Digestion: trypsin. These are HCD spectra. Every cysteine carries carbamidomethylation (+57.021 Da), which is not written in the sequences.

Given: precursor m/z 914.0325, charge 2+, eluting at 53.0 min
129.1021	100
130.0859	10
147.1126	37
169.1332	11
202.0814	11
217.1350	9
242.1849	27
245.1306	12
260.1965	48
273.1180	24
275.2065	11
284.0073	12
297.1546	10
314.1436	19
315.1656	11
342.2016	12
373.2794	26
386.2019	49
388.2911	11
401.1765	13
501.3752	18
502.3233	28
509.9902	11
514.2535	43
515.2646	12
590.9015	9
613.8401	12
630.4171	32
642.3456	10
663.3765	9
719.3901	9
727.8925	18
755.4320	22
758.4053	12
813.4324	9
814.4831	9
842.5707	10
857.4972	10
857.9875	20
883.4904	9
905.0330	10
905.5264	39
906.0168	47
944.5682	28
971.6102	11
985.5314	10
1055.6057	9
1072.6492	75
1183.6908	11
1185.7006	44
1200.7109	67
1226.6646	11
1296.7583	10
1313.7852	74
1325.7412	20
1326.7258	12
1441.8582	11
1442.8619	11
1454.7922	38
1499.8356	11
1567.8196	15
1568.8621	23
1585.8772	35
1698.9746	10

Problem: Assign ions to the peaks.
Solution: 147.11 y1 | 260.20 y2 | 373.28 y3 | 502.32 y4 | 944.57 y8 | 1185.70 y10 | 1313.79 y11 | 1585.88 y14 | 1698.97 y15 | 242.18 b2 | 642.35 b6 | 755.43 b7 | 883.49 b8 | 1226.66 b11 | 613.84 b11 2+ | 1325.74 b12 | 663.38 b12 2+ | 1454.79 b13 | 727.89 b13 2+ | 129.10 y1-H2O | 130.09 y1-NH3 | 1055.61 y9-NH3 | 1296.76 y11-NH3 | 1568.86 y14-NH3 | 719.39 b13-NH3 2+ | 905.03 precursor-H2O 2+ | 905.53 precursor-NH3 2+ | 202.08 int(SN) | 273.12 int(SNA) | 297.15 int(ISN-H2O) | 314.14 int(NAQ) | 315.17 int(ISN) | 342.20 int(ELV) | 386.20 int(ISNA) | 401.18 int(SNAQ)

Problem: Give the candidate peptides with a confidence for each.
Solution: KISNAQLQTELVEILK (secure, 99%)

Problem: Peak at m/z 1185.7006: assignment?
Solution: mz=1185.7006; ion=y10; description=the last 10 residues (LQTELVEILK), charge 1+

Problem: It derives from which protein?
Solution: Cullin-5 (CUL5, Q93034), residues 728 to 743.

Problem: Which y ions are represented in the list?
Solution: y1, y2, y3, y4, y8, y10, y11, y14 and y15.